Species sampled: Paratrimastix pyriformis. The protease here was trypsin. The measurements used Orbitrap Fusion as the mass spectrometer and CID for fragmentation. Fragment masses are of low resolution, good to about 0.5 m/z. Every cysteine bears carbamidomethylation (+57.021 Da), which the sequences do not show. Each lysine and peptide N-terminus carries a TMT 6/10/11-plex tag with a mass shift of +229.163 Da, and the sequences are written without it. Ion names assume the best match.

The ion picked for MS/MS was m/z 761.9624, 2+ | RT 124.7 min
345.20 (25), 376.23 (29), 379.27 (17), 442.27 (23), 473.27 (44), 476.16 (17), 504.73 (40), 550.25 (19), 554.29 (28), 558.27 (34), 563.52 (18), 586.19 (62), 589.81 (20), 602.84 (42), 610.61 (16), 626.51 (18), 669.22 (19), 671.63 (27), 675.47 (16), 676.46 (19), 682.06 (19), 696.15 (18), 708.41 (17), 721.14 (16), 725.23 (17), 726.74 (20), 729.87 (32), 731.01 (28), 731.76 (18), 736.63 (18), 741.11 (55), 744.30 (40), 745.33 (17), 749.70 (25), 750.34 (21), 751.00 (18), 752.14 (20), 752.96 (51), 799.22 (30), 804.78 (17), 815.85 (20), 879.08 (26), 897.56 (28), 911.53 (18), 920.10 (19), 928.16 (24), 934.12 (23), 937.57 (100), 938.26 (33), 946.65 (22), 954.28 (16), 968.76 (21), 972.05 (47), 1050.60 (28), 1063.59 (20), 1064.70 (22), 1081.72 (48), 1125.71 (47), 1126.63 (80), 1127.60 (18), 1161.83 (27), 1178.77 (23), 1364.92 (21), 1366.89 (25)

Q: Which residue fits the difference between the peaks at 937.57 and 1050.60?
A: Difference 113.03, in line with leucine or isoleucine (L/I) (residue mass 113.08).

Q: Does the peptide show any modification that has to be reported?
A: Nope.

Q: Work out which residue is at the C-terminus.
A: That is arginine (R).

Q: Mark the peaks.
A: 442.27 y4; 626.51 y6 +AL; 937.57 y9 +PLT; 1050.60 y10 +L; 473.27 b2 +DQ; 586.19 b3 +L; 897.56 b6 +PLT; 968.76 b7 +A; 1081.72 b8 +L; 1063.59 b8-H2O; 1064.70 b8-NH3; 558.27 a3; 345.20 b1 or y3; 1178.77 y11 or b9; 752.96 parent-H2O^2

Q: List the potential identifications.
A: DQLPLTALPLGR
Estimated confidence: 0.99

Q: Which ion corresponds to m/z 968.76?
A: m/z 968.76: b7, the first 7 residues (DQLPLTA), charge 1+.

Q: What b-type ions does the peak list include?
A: b2, b3, b6, b7 and b8.

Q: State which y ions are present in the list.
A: y4, y6, y9 and y10.

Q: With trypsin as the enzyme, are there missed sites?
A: No site was missed.